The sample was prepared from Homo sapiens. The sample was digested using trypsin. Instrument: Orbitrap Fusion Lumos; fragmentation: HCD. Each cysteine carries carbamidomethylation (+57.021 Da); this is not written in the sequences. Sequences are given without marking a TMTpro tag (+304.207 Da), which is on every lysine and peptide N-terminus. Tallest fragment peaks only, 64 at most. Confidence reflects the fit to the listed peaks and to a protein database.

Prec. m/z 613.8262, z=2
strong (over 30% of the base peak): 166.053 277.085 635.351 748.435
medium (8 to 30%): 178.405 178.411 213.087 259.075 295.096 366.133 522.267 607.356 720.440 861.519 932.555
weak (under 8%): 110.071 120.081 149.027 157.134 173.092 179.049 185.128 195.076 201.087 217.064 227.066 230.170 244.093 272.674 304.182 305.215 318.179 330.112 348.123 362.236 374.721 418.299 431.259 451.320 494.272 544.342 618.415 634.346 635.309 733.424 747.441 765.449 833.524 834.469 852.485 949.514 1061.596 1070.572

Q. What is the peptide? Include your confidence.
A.
#1 GCLLIAEM[+15.9949] (confident, 99%)

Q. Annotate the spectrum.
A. IA-28 internal = 157.134; y1 = 166.053; AE-28 internal = 173.092; IA internal = 185.128; AE internal = 201.087; y2-18 = 277.085; y2 = 295.096; tag ion = 305.215; y3-18 = 348.123; b1 = 362.236; y3 = 366.133; a2 = 494.272; b2 = 522.267; a3 = 607.356; b3 = 635.351; a4 = 720.440; b4 = 748.435; a5 = 833.524; b5 = 861.519; b6 = 932.555; b7 = 1061.596

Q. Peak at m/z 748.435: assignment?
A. The ion at m/z 748.435 is b4, corresponding to the first 4 residues (GCLL), charge 1+.